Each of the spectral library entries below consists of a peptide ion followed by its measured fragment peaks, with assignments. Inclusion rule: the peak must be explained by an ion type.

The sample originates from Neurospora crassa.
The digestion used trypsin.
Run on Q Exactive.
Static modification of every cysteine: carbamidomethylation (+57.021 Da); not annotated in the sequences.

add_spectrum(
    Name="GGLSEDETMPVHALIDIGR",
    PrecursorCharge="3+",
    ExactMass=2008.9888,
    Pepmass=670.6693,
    masses=np.array([104.05, 110.07, 175.12, 200.14, 228.13, 232.14, 258.14, 328.11, 345.23, 346.12, 447.76, 460.25, 545.82, 573.34, 686.42, 757.46, 894.52, 1090.64]),
    heights=np.array([140, 807, 519, 153, 272, 143, 155, 238, 1000, 237, 432, 182, 218, 140, 356, 565, 471, 763]),
    assignment=["imm M", "imm H", "y1", "a3", "b3", "y2", "internal-GLS", "internal-DET-H2O", "y3", "internal-DET", "y8 2+", "y4", "y10 2+", "y5", "y6", "y7", "y8", "y10"]
)
Chance of being right: 99%

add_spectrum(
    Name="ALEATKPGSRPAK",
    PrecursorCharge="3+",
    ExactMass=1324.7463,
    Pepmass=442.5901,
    masses=np.array([101.11, 102.06, 112.09, 129.10, 130.09, 147.11, 157.13, 185.13, 284.12, 302.13, 315.20, 356.71, 398.21, 420.76, 562.31, 571.32, 615.35, 695.39, 712.41, 840.50]),
    heights=np.array([13, 60, 23, 1000, 49, 57, 440, 90, 15, 20, 18, 42, 54, 53, 25, 55, 22, 41, 720, 18]),
    assignment=["imm K", "imm E", "imm R-NH3", "y1-H2O", "y1-NH3", "y1", "a2", "b2", "internal-EAT-H2O", "internal-EAT", "y3", "y7 2+", "internal-PGSR", "y8 2+", "y11-H2O 2+", "y11 2+", "y6", "y7-NH3", "y7", "y8"]
)
Chance of being right: 99%